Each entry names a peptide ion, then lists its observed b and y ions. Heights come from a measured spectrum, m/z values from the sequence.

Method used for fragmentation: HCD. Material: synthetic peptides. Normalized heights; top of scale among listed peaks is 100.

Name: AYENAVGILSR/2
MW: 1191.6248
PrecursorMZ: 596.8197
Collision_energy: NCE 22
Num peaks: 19
175.119 4 y1
235.108 54 b2
262.151 19 y2
364.150 17 b3
375.235 40 y3
478.193 9 b4
479.769 18 y9++
488.319 10 y4
545.341 100 y5
549.230 32 b5
561.301 9 y10++
644.409 51 y6
648.299 16 b6
705.320 2 b7
715.446 15 y7
818.404 4 b8
829.489 25 y8
931.488 2 b9
958.532 25 y9

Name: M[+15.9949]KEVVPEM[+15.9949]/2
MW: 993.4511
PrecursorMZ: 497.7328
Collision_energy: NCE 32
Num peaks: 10
166.053 57 y1
276.138 14 b2
295.096 13 y2
392.149 100 y3
405.180 14 b3
491.217 6 y4
504.249 30 b4
603.317 45 b5
700.370 2 b6
829.412 8 b7

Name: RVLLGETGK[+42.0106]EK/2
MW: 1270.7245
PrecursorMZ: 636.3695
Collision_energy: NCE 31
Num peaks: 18
147.113 57 y1
276.155 48 y2
369.261 8 b3
446.261 13 y3
482.345 25 b4
498.795 6 b9++
503.282 20 y4
604.330 41 y5
668.409 55 b6
733.373 4 y6
769.457 22 b7
790.394 21 y7
826.478 42 b8
903.478 8 y8
996.584 100 b9
1016.562 9 y9
1115.631 14 y10
1125.626 98 b10

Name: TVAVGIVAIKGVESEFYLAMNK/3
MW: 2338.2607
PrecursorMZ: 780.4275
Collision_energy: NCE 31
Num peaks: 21
147.113 19 y1
201.123 100 b2
261.156 23 y2
272.160 68 b3
371.229 11 b4
392.196 15 y3
463.233 20 y4
576.317 11 y5
739.381 9 y6
758.379 22 y13++
850.440 11 y15++
882.483 6 b17++
886.449 12 y7
899.974 17 y16++
956.516 7 y17++
985.027 45 y18++
1034.561 22 y19++
1040.063 4 b20++
1070.080 54 y20++
1387.656 23 y12
1628.835 4 y14

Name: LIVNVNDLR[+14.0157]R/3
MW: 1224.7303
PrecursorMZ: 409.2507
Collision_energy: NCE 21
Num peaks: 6
227.175 7 b2
229.664 2 y3++
393.733 1 y6++
450.754 9 y7++
500.288 100 y8++
556.830 15 y9++